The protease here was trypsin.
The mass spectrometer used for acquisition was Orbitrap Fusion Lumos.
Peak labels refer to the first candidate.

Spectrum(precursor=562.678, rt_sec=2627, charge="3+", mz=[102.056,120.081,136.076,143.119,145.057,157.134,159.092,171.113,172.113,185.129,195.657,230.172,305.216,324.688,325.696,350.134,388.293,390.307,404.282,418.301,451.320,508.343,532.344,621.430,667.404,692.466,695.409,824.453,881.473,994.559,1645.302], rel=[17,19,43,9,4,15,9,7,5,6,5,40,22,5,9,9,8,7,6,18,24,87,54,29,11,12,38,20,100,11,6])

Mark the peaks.
451.320 [y1 +K[+304.2071]], 508.343 [y2 +G], 621.430 [y3 +I], 692.466 [y4 +A], 418.301 [b1 +[+304.2071]-L], 532.344 [b2 +N], 695.409 [b3 +Y], 824.453 [b4 +E], 881.473 [b5 +G], 994.559 [b6 +L], 390.307 [a1], 143.119 [GL-CO internal], 157.134 [LA-CO internal], 171.113 [GL internal], 185.129 [LA internal], 350.134 [YEG internal], 102.056 [Imm-E], 136.076 [Imm-Y], 305.216 [intact tag]

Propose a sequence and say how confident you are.
* [+304.2071]-LNYEGLAIGK[+304.2071] - 0.99

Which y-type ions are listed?
y1, y2, y3 and y4.

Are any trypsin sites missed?
None were missed.